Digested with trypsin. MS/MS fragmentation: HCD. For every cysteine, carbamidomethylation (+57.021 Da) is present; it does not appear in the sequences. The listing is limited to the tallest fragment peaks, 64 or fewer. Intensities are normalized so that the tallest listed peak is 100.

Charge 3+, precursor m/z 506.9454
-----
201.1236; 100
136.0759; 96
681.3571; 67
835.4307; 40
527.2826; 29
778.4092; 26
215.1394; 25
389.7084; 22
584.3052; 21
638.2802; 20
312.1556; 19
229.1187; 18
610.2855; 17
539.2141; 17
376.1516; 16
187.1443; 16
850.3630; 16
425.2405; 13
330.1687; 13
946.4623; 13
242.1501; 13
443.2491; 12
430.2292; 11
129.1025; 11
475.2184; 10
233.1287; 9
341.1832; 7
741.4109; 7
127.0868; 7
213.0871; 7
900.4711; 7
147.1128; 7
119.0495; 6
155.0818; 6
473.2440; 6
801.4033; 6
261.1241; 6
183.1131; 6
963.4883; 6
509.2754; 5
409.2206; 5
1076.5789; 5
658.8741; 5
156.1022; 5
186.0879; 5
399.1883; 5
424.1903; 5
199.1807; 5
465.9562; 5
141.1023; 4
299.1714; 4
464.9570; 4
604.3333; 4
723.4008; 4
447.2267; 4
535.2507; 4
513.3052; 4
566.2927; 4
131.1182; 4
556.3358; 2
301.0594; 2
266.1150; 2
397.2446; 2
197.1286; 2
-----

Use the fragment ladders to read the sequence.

The 3+ precursor ion, m/z 506.9454, has neutral mass 1517.814 Da.

y-ion series, C-terminus onward, starting at 19.018 (water plus a proton):
y1 147.1128: +128.0950 = K
y(n) 430.2292: +283.1164 = a gap, perhaps P + W
y(n) 527.2826: +97.0534 = P
y(n) 584.3052: +57.0226 = G
y(n) 681.3571: +97.0519 = P
y(n) 778.4092: +97.0521 = P
y(n) 835.4307: +57.0215 = G
y(n) 963.4883: +128.0576 = Q
y(n) 1076.5789: +113.0906 = L/I
MH+ - last y ion: 442.24 = a stretch that the mass alone does not identify

The b-ion series, read from the N-terminus, with a start of 1.007 (one proton):
b2 229.1187: +228.1114 = a gap, perhaps D + L/I, or E + V, or M + P
b3 330.1687: +101.0500 = T
b4 443.2491: +113.0804 = L/I
b5 556.3358: +113.0867 = L/I
b7 741.4109: +185.0751 = a gap, perhaps A + N, or G + Q

What the steps support is [gap 228.1114]TLLQGPPGP[gap 283.1164]K; they leave the rest open. Leu and Ile weigh the same, so both are written L.

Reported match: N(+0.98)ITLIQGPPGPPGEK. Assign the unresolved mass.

The gap of 228.1114 is N(+0.98)I, calculated 228.111.
The gap of 283.1164 is PGE, calculated 283.117.
The peptide's calculated mass is 1517.809 Da.

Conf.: 0.99
Annotated peaks:
  147.11 y1
  430.23 y4
  527.28 y5
  584.31 y6
  681.36 y7
  341.18 y7(2+)
  778.41 y8
  389.71 y8(2+)
  835.43 y9
  963.49 y10
  1076.58 y11
  229.12 b2
  330.17 b3
  443.25 b4
  556.34 b5
  741.41 b7
  129.10 y1-18
  509.28 y5-18
  566.29 y6-18
  946.46 y10-17
  473.24 y10-18(2+)
  312.16 b3-18
  425.24 b4-18
  723.40 b7-18
  201.12 a2
  127.09 internal GP-28
  155.08 internal GP
  186.09 internal QG
  187.14 internal IT-28
  197.13 internal IT-18
  215.14 internal IT
  242.15 internal IQ
  299.17 internal IQG
  535.25 internal PGPPGE